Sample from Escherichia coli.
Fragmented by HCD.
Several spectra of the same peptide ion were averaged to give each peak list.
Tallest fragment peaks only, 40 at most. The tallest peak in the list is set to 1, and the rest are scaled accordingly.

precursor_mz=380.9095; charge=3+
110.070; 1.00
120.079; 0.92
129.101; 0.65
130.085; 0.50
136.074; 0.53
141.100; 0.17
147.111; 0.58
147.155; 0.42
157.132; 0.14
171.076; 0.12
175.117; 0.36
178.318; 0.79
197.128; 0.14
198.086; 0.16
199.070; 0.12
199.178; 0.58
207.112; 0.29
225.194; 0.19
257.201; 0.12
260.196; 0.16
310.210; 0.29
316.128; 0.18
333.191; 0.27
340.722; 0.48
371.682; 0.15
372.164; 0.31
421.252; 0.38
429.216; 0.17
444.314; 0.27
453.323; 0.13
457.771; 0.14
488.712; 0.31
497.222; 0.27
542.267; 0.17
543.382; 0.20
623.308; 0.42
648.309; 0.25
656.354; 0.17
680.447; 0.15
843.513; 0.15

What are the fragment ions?
147.11 y1 | 260.20 y2 | 444.31 y4 | 543.38 y5 | 680.45 y6 | 340.72 y6^2 | 843.51 y7 | 457.77 y8^2 | 129.10 y1-H2O | 130.09 y1-NH3 | 199.18 a2 | 372.16 int(AYH) | 421.25 int(HVAL) | 110.07 immonium H | 136.07 immonium Y

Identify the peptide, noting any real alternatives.
LLAYHVALIK (very strong)

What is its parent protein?
Glutamine--fructose-6-phosphate aminotransferase [isomerizing] (glmS, P17169), residues 583 to 592.